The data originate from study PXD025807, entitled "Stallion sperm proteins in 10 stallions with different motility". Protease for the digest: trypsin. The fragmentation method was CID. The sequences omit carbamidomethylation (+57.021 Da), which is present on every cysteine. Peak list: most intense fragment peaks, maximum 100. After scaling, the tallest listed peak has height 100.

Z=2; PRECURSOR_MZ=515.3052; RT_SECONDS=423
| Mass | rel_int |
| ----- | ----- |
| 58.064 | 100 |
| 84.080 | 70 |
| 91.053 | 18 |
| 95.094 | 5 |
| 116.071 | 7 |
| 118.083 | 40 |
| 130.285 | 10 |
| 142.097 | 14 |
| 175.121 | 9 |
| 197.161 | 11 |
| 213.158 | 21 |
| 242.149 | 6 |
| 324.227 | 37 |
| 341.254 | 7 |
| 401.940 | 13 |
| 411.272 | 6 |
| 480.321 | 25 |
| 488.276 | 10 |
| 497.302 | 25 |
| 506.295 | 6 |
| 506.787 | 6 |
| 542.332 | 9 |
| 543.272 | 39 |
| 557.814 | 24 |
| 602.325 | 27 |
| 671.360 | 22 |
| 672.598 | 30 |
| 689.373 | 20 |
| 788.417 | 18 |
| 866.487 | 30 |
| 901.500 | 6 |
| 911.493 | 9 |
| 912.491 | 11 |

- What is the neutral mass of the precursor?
  A neutral mass of 1028.596 Da follows from (m/z − 1.00728) × 2.

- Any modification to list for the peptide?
  No modifications to list.

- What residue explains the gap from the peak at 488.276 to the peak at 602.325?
  Spacing 114.049 -> asparagine (N), residue mass 114.043.

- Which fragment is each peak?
  * 175.121 = y1
* 488.276 = y4
* 602.325 = y5
* 788.417 = y7
* 901.500 = y8
* 341.254 = b3
* 542.332 = b5
* 671.360 = b6
* 324.227 = b3-NH3
* 506.295 = parent-H2O++
* 506.787 = parent-NH3++
* 84.080 = Imm-K-NH3

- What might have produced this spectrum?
  #1 KLVSNEALR, probability 99%

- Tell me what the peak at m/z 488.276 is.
  m/z 488.276 corresponds to y4, i.e. the last 4 residues (EALR), charge 1+.

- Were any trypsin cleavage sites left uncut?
  1, namely after K1.